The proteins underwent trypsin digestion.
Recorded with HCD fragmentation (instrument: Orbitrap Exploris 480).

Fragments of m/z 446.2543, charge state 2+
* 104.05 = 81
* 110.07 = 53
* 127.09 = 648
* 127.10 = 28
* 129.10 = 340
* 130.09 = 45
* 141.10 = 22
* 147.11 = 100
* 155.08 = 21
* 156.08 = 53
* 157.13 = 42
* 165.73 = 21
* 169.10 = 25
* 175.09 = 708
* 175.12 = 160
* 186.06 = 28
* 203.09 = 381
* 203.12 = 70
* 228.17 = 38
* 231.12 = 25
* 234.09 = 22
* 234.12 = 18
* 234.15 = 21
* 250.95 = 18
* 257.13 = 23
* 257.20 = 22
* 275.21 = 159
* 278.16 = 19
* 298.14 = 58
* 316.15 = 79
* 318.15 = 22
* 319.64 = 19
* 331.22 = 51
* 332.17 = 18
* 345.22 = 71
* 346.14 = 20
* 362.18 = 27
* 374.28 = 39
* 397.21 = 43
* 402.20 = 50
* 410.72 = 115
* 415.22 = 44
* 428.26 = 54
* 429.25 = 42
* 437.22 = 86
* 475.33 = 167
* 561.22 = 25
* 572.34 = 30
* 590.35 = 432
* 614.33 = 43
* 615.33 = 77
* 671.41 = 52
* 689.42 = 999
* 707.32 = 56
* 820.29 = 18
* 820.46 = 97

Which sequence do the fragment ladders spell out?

Precursor m/z 446.2543 at 2+ works out to 890.494 Da neutral mass.

y series (read from the C-terminus; start 19.018, water plus a proton):
y1 147.11: +128.09 = K
y2 275.21: +128.10 = K
y3 374.28: +99.07 = V
y4 475.33: +101.05 = T
y5 590.35: +115.02 = D
y6 689.42: +99.07 = V
y7 820.46: +131.04 = M
End of the y ladder to MH+: 71.04 = A

The peptide comes out as AMVDTVKK, calculated mass 890.490 Da.

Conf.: 99%
Peak annotations: 147.11 (y1); 275.21 (y2); 374.28 (y3); 475.33 (y4); 590.35 (y5); 689.42 (y6); 345.22 (y6++); 820.46 (y7); 203.09 (b2); 129.10 (y1-H2O); 130.09 (y1-NH3); 257.20 (y2-H2O); 572.34 (y5-H2O); 671.41 (y6-H2O); 175.09 (a2); 203.12 (internal-MV-CO); 228.17 (internal-VK); 231.12 (internal-MV); 298.14 (internal-VDT-H2O); 316.15 (internal-VDT); 346.14 (internal-MVD); 415.22 (internal-VDTV); 104.05 (imm M)